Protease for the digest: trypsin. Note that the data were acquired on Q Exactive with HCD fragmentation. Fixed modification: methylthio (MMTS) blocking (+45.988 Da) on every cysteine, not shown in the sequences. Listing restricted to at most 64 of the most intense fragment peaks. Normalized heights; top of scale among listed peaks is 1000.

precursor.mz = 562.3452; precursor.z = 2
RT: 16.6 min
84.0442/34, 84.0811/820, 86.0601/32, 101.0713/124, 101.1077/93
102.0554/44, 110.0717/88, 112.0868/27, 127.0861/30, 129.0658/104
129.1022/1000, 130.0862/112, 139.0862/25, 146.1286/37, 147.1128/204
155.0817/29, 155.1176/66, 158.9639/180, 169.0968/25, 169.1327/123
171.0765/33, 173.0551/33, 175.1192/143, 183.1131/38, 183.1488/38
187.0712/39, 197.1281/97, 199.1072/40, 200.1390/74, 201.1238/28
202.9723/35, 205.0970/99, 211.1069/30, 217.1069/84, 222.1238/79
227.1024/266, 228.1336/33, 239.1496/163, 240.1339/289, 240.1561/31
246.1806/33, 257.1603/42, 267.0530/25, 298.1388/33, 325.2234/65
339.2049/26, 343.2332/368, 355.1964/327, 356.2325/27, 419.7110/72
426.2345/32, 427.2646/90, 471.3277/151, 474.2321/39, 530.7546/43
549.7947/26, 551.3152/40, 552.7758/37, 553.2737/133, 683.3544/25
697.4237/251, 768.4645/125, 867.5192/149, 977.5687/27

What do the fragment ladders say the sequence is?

Taking the precursor at m/z 562.3452 with its charge of 2+, we get a neutral mass of 1122.676 Da.

In the y series, reading runs from the C-terminus and begins at water plus a proton (19.018):
y1 147.1128: +128.0950 = K
y2 246.1806: +99.0678 = V
y3 343.2332: +97.0526 = P
y4 471.3277: +128.0945 = K
y6 697.4237: +226.0960 = a gap, perhaps E + P
y7 768.4645: +71.0408 = A
y8 867.5192: +99.0547 = V
The last y ion falls 256.16 short of MH+, which corresponds to a gap, perhaps K + Q

Start at 1.007 (a proton) and follow the b series from the N-terminus:
b2 257.1603: +256.1530 = a gap, perhaps K + Q
b3 356.2325: +99.0722 = V
b4 427.2646: +71.0321 = A
b(n) 977.5687: +550.3041 = an unassigned stretch
The whole peptide (MH+ - H2O) lies 128.10 above the last b ion, matching K

Sequence with mass gaps: [gap 256.1530]VA[gap 226.0960]KPVK.

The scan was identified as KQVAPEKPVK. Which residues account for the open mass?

KQ accounts for the 256.1530 gap (calc. 256.154).
PE accounts for the 226.0960 gap (calc. 226.095).
The whole peptide comes to 1122.676 Da, against 1122.676 measured.

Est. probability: 0.99
Ion assignments: 84.0442: immonium E-H2O, 84.0811: immonium K-NH3, 101.0713: immonium Q, 101.1077: a1, 102.0554: immonium E, 129.1022: y1-H2O, 130.0862: y1-NH3, 147.1128: y1, 239.1496: b2-H2O, 240.1339: b2-NH3, 246.1806: y2, 257.1603: b2, 298.1388: APE internal, 325.2234: y3-H2O, 339.2049: b3-NH3, 343.2332: y3, 355.1964: PEK internal, 356.2325: b3, 426.2345: APEK internal, 427.2646: b4, 471.3277: y4, 551.3152: PEKPV internal, 697.4237: y6, 768.4645: y7, 867.5192: y8, 977.5687: b9